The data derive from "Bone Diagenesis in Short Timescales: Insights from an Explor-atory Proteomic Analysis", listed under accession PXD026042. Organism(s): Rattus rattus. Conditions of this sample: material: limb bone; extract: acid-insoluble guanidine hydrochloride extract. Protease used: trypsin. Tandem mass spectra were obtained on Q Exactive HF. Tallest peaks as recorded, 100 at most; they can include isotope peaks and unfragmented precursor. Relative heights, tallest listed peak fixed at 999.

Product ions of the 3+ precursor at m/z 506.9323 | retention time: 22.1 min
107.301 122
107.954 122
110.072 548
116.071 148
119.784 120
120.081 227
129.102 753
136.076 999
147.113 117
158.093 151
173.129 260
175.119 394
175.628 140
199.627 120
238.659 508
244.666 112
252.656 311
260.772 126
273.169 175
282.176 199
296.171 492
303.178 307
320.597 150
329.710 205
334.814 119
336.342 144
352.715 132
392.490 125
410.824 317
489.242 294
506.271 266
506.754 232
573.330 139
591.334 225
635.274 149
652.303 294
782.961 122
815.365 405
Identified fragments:
175.119 → y1
303.178 → y2
489.242 → y4
652.303 → y5
815.365 → y6
252.656 → b4++
591.334 → b5
296.171 → b5++
352.715 → b6++
158.093 → y1-NH3
635.274 → y5-NH3
573.330 → b5-H2O
110.072 → H immonium
136.076 → Y immonium
Likeliest peptide: PRIHSIYYGEQR
Match confidence: 99%
Modified residues: none; Elemental formula: C68H103N21O19; Precursor error: +0.8 ppm; Matched intensity: 50%; Bond coverage: 7 of 11; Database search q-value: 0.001; Order not shown by the fragments: P1-H4, G9-E10